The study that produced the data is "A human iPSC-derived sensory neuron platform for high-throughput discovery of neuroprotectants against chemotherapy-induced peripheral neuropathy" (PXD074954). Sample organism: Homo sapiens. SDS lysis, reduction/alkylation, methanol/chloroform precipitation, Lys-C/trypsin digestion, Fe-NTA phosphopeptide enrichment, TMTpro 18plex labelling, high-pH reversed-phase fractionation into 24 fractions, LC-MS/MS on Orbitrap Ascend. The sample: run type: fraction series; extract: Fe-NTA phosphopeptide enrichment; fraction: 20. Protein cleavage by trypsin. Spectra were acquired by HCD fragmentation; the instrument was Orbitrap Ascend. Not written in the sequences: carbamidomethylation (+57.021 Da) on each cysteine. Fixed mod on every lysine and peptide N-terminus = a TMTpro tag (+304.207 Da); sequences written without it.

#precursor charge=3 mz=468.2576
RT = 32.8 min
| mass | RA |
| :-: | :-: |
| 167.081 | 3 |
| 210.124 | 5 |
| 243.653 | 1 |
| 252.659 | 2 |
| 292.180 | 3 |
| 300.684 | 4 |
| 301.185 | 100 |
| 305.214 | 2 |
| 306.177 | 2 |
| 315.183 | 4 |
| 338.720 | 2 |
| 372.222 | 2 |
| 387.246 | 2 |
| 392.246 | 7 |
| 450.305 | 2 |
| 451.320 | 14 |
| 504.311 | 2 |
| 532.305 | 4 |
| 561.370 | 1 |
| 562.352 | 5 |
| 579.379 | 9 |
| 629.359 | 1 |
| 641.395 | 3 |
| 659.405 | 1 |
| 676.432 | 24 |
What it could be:
- SAS[Phospho]PPQK - very high
Modified residues: phosphorylation on S3; Chemical formula: C46[13C]14H102N11[15N]4O20P; Calculated monoisotopic mass: 1401.7514 Da; Matched intensity: 35%; Cleavages seen: 5 of 6; Organism: Homo sapiens; Precursor neutral mass: 1401.751 Da; Order taken from the database: A2-S3
Explained peaks: 451.320 y1; 579.379 y2; 676.432 y3; 338.720 y3²⁺; 387.246 y4²⁺; 392.246 b1; 561.370 y2-H2O; 562.352 y2-NH3; 659.405 y3-NH3; 532.305 b3-H3PO4; 629.359 b4-H3PO4; 305.214 cleaved tag